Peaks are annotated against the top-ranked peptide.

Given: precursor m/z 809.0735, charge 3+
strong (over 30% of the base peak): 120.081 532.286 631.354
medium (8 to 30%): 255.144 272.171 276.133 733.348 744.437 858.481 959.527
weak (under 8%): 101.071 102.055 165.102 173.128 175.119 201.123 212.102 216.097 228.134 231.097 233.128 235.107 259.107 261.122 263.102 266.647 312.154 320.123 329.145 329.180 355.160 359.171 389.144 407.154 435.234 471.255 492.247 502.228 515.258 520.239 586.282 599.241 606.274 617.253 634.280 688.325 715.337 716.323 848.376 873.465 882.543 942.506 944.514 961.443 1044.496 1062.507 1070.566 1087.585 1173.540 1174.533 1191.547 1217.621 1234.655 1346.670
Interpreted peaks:
175.12 y1
272.17 y2
435.23 y3
532.29 y4
266.65 y4^2
631.35 y5
744.44 y6
858.48 y7
959.53 y8
1087.59 y9
1234.66 y10
263.10 b2
320.12 b3
407.15 b4
520.24 b5
634.28 b6
733.35 b7
848.38 b8
1062.51 b10
1191.55 b11
255.14 y2-17
515.26 y4-17
942.51 y8-17
1070.57 y9-17
1217.62 y10-17
1346.67 y11-17
389.14 b4-18
502.23 b5-18
617.25 b6-17
715.34 b7-18
716.32 b7-17
1044.50 b10-18
1173.54 b11-18
1174.53 b11-17
235.11 a2
492.25 a5
173.13 SL-28 internal
201.12 SL internal
216.10 TN internal
228.13 LN internal
231.10 TE internal
233.13 PY-28 internal
261.12 PY internal
276.13 FQ internal
329.15 NVD internal
329.18 TNL internal
101.07 immonium Q
102.06 immonium E
120.08 immonium F
Peptide call: FDGSLNVDLTEFQTNLVPYPR 0.99
Formula: C110H165N27O35 | Theoretical neutral mass: 2424.1961 Da | Precursor mass error: +1.0 ppm | Bonds covered: 18 of 20 | Source protein: Tubulin alpha chain (LOC116294080, A0A6P8HPB0) | Protein positions: 169-189 | Neutral mass: 2424.199 Da | Residues the ladder does not order: F1-D2, L9-T10

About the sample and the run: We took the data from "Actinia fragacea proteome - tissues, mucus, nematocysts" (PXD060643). This sample is of Actinia fragacea origin. Recorded for this sample: material: nematocysts; extract: SDT buffer protein extract, trypsin digest. Digestion protease: trypsin. MS/MS acquired on Q Exactive HF.